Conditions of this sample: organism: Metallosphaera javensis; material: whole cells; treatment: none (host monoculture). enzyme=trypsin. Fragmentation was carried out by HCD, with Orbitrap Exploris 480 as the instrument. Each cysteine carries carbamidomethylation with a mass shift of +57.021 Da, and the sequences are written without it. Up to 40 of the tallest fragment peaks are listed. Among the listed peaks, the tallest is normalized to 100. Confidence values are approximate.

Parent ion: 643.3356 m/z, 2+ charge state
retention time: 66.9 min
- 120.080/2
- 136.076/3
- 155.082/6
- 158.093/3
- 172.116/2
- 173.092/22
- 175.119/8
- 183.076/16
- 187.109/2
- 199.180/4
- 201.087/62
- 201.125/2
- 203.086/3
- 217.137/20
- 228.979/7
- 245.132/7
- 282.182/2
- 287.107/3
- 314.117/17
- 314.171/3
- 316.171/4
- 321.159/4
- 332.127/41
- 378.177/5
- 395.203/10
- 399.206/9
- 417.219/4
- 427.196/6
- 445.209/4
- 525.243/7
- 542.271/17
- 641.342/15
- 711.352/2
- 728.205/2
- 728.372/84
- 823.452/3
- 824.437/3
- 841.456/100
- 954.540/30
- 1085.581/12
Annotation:
- y1+ +R, 175.119
- y3+ +GY, 395.203
- y4+ +F, 542.271
- y5+ +V, 641.342
- y6+ +S, 728.372
- y7+ +I, 841.456
- y8+ +I, 954.540
- y9+ +M, 1085.581
- b2+ +EA, 201.087
- b3+ +M, 332.127
- b4+ +I, 445.209
- y1-NH3+, 158.093
- y2-NH3+, 321.159
- y3-NH3+, 378.177
- y4-NH3+, 525.243
- y6-NH3+, 711.352
- y7-H2O+, 823.452
- y7-NH3+, 824.437
- b2-H2O+, 183.076
- b3-H2O+, 314.117
- b4-H2O+, 427.196
- a2+, 173.092
- a4+, 417.219
- internal SV, 187.109
- internal IS, 201.125
- internal AM, 203.086
- internal MI-CO, 217.137
- internal MI, 245.132
- internal AMI, 316.171
- immonium F, 120.080
- immonium Y, 136.076
Peptide: EAMIISVFGYR
Conf.: 0.99
PTMs: none
Share of listed intensity explained: 93%
Bond coverage: 8 of 10
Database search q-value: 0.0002